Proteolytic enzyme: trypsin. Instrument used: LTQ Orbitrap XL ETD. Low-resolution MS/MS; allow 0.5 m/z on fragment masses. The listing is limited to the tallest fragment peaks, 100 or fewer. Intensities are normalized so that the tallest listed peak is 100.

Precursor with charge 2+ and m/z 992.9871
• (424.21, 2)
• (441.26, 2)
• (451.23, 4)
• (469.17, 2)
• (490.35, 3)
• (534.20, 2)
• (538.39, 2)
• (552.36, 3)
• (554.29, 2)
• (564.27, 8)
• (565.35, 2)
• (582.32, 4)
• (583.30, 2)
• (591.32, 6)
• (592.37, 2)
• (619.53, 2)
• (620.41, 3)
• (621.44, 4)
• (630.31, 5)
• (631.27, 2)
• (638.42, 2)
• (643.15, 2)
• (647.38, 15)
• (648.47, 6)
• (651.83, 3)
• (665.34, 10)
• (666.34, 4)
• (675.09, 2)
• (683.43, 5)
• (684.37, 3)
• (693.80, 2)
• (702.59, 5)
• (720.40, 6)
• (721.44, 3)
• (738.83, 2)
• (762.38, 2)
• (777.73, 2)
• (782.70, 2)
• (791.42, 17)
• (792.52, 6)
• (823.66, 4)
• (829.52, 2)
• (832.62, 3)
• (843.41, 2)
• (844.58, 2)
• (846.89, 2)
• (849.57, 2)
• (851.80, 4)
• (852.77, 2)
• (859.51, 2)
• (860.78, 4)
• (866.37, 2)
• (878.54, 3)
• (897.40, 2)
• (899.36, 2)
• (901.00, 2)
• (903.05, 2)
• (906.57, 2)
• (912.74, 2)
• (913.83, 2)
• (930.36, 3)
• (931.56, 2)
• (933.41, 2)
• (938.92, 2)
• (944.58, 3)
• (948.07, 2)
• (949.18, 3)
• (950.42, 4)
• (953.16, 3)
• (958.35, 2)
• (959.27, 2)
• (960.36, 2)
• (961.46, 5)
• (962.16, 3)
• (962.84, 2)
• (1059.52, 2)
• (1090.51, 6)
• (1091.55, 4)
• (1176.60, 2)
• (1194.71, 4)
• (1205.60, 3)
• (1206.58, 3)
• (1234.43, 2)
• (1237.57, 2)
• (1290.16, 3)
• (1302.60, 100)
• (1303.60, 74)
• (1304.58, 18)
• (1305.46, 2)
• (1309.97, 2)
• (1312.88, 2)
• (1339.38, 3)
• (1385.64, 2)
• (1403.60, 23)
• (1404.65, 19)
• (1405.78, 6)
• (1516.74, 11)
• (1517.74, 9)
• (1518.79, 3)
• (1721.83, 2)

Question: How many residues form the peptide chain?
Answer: 17 residues long.

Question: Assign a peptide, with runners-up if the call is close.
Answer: TYGFLTPDLWAETEVSR
Est. probability: 99%

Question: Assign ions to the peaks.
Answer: y4+ = 490.35 | y5+ = 591.32 | y6+ = 720.40 | y7+ = 791.42 | y9+ = 1090.51 | y10+ = 1205.60 | y11+ = 1302.60 | y11++ = 651.83 | y12+ = 1403.60 | y13+ = 1516.74 | y14++ = 832.62 | b4+ = 469.17 | b5+ = 582.32 | b6+ = 683.43 | b10+ = 1194.71 | b4-H2O+ = 451.23 | b5-H2O+ = 564.27 | b6-H2O+ = 665.34 | b10-H2O+ = 1176.60 | a4+ = 441.26 | a5+ = 554.29 | b5-H2O+ iso1 = 565.35 | b5+ iso1 = 583.30 | y5+ iso1 = 592.37 | b6+ iso1 = 684.37 | y6+ iso1 = 721.44 | y7+ iso1 = 792.52 | y9+ iso1 = 1091.55 | y11+ iso1 = 1303.60 | y12+ iso1 = 1404.65 | y13+ iso1 = 1517.74

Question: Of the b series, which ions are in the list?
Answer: b4, b5, b6 and b10.